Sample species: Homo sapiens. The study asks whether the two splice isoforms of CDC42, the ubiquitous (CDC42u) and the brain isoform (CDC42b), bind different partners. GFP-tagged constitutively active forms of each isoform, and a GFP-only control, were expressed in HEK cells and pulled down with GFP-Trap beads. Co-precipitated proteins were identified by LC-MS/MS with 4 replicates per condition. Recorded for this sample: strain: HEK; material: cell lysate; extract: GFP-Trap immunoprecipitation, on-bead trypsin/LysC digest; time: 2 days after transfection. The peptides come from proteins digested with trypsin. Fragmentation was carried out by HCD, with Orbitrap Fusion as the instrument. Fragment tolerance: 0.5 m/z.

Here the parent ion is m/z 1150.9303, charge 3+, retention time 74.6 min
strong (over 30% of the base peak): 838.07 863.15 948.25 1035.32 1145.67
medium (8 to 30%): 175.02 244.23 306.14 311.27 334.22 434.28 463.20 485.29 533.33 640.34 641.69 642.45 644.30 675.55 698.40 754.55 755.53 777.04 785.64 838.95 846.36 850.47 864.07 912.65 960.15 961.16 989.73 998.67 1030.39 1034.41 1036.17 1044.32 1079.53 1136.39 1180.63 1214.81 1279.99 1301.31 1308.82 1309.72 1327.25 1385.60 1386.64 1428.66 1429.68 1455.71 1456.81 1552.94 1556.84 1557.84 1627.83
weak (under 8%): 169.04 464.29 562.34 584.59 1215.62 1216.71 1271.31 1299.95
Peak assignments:
y1: 175.02
y4: 434.28
y5: 533.33
y8: 850.47
y10: 1079.53
y11: 1180.63
y12: 1308.82
y13: 1455.71
y14: 1556.84
y15: 1627.83
y23^2: 1279.99
b3: 311.27
b6: 640.34
b10: 1030.39
b11^2: 584.59
b12^2: 641.69
b13^2: 698.40
b16^2: 863.15
b18^2: 948.25
b19^2: 998.67
b21^2: 1136.39
b24^2: 1301.31
y24-NH3^2: 1299.95
b19-H2O^2: 989.73
b17^2 or y17-H2O^2: 912.65
y12 M+1: 1309.72
y14 M+1: 1557.84
Assignment: RGPESLPVGHHDIITDVATFQTTQGFIVTASR
Estimated probability: 99%
Runners-up: none found
Monoisotopic mass: 3449.7692 Da
Mass error: -0.0 ppm
Bond coverage: 18 of 31
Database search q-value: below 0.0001
Order not fixed by the main ion series: R1-P3, E4-L6, P7-G9, I14-D16, T23-Q24, G25-I27, T29-S31